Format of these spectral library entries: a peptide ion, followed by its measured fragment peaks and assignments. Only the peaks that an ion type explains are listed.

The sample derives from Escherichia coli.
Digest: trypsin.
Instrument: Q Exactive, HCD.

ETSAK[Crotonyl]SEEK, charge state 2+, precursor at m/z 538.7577
846.419 ... 668 <y7>
828.404 ... 89 <y7-H2O>
759.390 ... 452 <y6>
688.351 ... 791 <y5>
670.337 ... 105 <y5-H2O>
492.230 ... 999 <y4>
405.199 ... 118 <y3>
387.188 ... 160 <y3-H2O>
380.199 ... 103 <y6^2>
371.157 ... 102 <b4-H2O>
355.198 ... 160 <internal SAK[Crotonyl]>
300.118 ... 173 <b3-H2O>
284.160 ... 90 <internal K[Crotonyl]S>
276.155 ... 316 <y2>
268.166 ... 94 <internal AK[Crotonyl]>
258.144 ... 239 <y2-H2O>
231.098 ... 140 <b2>
213.087 ... 265 <b2-H2O>
203.103 ... 286 <a2>
147.113 ... 263 <y1>
130.087 ... 155 <y1-NH3>
129.102 ... 296 <y1-H2O>
102.055 ... 148 <a1>
ID confidence: firm, 99%

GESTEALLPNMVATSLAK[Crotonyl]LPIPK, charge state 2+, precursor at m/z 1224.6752
1761.034 ... 137 <y16>
1647.955 ... 999 <y15>
1206.749 ... 191 <y11>
1135.708 ... 105 <y10>
834.547 ... 115 <y7>
801.401 ... 130 <b8>
783.389 ... 157 <b8-H2O>
763.510 ... 117 <y6>
688.315 ... 349 <b7>
670.304 ... 318 <b7-H2O>
660.319 ... 123 <a7>
575.232 ... 174 <b6>
567.388 ... 165 <y5>
557.220 ... 135 <b6-H2O>
454.303 ... 398 <y4>
442.213 ... 109 <internal PNMV>
389.166 ... 191 <internal STEA>
343.143 ... 103 <internal PNM>
314.172 ... 101 <internal EAL>
302.135 ... 146 <internal TEA>
244.166 ... 590 <y2>
226.155 ... 110 <y2-H2O>
212.103 ... 177 <internal PN>
187.071 ... 190 <b2>
129.102 ... 243 <y1-H2O>
ID confidence: firm, 99%